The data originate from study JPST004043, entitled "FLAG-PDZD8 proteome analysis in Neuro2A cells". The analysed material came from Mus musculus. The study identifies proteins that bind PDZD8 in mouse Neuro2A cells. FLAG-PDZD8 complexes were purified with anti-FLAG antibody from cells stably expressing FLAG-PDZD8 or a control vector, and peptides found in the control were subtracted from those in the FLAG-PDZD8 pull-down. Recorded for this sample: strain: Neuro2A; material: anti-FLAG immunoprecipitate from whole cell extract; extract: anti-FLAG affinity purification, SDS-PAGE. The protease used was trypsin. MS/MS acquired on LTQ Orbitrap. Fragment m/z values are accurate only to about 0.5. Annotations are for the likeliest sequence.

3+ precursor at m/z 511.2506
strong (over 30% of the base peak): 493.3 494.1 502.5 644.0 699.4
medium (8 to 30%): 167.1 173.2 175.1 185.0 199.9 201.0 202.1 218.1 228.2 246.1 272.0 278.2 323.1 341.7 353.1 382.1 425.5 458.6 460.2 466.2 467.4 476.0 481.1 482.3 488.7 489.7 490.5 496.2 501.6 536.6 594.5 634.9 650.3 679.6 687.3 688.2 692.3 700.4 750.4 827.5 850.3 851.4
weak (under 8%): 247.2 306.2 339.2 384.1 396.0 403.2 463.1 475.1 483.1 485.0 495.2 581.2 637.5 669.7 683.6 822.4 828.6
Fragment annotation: 644.0 -> y10++, 536.6 -> y8++, 246.1 -> b2, 687.3 -> y11++, 594.5 -> y9++, 460.2 -> b4, 850.3 -> b7, 466.2 -> y3, 341.7 -> y5++, 218.1 -> a2, 851.4 -> b7 isotope, 175.1 -> y1, 679.6 -> b11++, 463.1 -> y7++, 581.2 -> y4
Matches: {"(cam)-TSVDFKDTDYKR": "fairly high, 85%"}
Theoretical neutral mass: 1530.7314 Da; Explained intensity: 33%; Cleavages seen: 9 of 11; Source protein: Cytosolic purine 5'-nucleotidase (Nt5c2, Q3V1L4); Location: 510-521; Taxon: Mus musculus; Residues whose order the peaks leave open: K6-D7, Y10-K11